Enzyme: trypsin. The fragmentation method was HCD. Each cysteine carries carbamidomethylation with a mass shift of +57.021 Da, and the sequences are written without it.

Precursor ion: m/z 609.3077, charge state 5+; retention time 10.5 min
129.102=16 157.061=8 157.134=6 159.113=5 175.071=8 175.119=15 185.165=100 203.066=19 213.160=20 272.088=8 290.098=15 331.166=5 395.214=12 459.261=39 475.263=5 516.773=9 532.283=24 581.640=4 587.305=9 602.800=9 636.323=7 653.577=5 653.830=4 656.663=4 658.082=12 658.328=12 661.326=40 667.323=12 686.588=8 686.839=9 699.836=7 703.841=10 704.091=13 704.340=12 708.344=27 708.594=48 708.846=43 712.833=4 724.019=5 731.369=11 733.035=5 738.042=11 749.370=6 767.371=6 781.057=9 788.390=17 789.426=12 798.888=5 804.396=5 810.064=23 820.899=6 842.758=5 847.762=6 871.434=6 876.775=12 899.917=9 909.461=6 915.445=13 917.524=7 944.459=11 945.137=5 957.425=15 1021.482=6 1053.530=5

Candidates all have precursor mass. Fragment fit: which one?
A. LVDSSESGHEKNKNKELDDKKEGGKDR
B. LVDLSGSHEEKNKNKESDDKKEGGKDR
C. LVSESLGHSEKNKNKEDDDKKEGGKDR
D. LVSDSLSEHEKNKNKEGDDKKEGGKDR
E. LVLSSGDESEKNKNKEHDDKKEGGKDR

D

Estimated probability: 0.99
Peak annotations: 175.071 -> internal SD-CO, 175.119 -> y1, 185.165 -> a2, 203.066 -> internal SD, 213.160 -> b2, 272.088 -> internal SDS-H2O, 290.098 -> internal SDS, 331.166 -> y6++, 395.214 -> y7++, 459.261 -> y8++, 475.263 -> y4, 516.773 -> y9++, 532.283 -> y5, 602.800 -> y11++, 661.326 -> y6, 667.323 -> y12++, 731.369 -> y13++, 738.042 -> y19+++, 781.057 -> y20+++, 788.390 -> y14++, 789.426 -> y7, 810.064 -> y21+++, 847.762 -> y22+++, 876.775 -> y23+++, 909.461 -> y16++, 917.524 -> y8